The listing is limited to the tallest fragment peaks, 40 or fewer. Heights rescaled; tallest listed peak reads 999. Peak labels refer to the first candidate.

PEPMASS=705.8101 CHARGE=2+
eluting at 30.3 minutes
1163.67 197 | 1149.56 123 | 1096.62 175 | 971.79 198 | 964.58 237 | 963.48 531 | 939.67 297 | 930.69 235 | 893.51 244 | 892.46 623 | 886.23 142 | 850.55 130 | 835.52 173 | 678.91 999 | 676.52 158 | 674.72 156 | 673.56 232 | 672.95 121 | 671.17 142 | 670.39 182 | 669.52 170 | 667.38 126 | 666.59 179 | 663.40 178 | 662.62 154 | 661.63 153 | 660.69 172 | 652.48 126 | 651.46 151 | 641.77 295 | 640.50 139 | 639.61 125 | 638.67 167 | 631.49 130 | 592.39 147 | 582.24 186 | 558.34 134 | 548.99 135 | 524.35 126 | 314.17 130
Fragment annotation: 835.52 [y6]; 892.46 [y7]; 963.48 [y8]; 1163.67 [y10]; 662.62 [y11++]; 1149.56 [b10]; 558.34 [b6-H2O]; 893.51 [y7 M+1]; 964.58 [y8 M+1]
Candidates, best first:
1. SC(cam)SIAGHC(cam)YIDK (secure)
Modifications: carbamidomethylation on C2 and carbamidomethylation on C8
Chemical formula: C58H91N17O20S2
Monoisotopic mass: 1409.6068 Da
Precursor mass error: -0.8 ppm
Explained intensity: 29%
Backbone bonds with an ion: 6 of 11
Taxon: Saccharomyces cerevisiae
Observed mass: 1409.606 Da
Order not fixed by the main ion series: S3-I4, H7-I10, D11-K12

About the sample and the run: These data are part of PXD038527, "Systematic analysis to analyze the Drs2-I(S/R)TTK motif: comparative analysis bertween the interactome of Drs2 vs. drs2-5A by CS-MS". The sample was sourced from Saccharomyces cerevisiae. Recorded for this sample: material: cells; treatment: DSSO crosslinking 2.5 mM; extract: GFP-Trap pull-down. Digest: trypsin. MS instrument: LTQ Orbitrap Velos | fragmentation: CID. Fragment m/z values are accurate only to about 0.5.